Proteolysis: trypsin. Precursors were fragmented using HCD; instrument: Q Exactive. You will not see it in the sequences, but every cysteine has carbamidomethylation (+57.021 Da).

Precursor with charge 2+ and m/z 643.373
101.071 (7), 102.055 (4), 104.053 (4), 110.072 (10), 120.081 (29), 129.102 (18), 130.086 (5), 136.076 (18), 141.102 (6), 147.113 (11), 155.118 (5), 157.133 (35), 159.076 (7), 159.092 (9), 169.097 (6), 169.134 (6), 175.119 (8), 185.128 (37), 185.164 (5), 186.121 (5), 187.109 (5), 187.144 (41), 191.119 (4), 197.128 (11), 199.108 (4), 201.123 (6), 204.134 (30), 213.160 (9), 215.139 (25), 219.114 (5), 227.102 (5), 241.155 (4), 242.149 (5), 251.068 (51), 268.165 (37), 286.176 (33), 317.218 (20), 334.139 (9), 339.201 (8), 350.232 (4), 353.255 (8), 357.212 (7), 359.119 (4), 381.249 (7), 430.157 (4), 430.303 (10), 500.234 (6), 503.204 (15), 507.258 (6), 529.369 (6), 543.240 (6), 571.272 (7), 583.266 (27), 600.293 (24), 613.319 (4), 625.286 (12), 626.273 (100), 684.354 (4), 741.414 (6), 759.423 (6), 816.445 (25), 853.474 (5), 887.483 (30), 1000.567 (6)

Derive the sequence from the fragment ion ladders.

The precursor at m/z 643.373, charge 2+, has a neutral mass of 1284.731 Da.

Take water plus a proton (19.018) as the start and read the y series from the C-terminus:
y1 147.113: +128.095 = K
y2 204.134: +57.021 = G
y3 317.218: +113.084 = L/I
y4 430.303: +113.085 = L/I
y5 529.369: +99.066 = V
y7 759.423: +230.054 = maybe D + D
y8 816.445: +57.022 = G
y9 887.483: +71.038 = A
y10 1000.567: +113.084 = L/I
What remains between the final y ion and the whole peptide (MH+)? 285.17 = a gap of unknown composition

b fragments, read from the N-terminus, starting with one proton (1.007):
b2 185.128: +184.121 = a gap, perhaps A + L/I
b3 286.176: +101.048 = T

Combined: <gap 184.121>TLAG<gap 230.054>VLLGK. These steps give only the mass of each gap. Mass does not tell L from I, so L stands for either.

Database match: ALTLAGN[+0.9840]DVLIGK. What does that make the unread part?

- AL: calculated 184.121, observed 184.121
- N[+0.9840]D: calculated 230.054, observed 230.054
Its calculated mass is 1284.729 Da, and the precursor gives 1284.731.

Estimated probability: 0.98
Peak labels: 129.102 [y1-18], 130.086 [y1-17], 147.113 [y1], 157.133 [a2], 185.128 [b2], 186.121 [y2-18], 187.109 [y2-17], 204.134 [y2], 242.149 [internal LAG], 268.165 [b3-18], 286.176 [b3], 317.218 [y3], 359.119 [internal AGN[+0.9840]D], 381.249 [b4-18], 430.303 [y4], 529.369 [y5], 741.414 [y7-18], 759.423 [y7], 816.445 [y8], 887.483 [y9], 1000.567 [y10]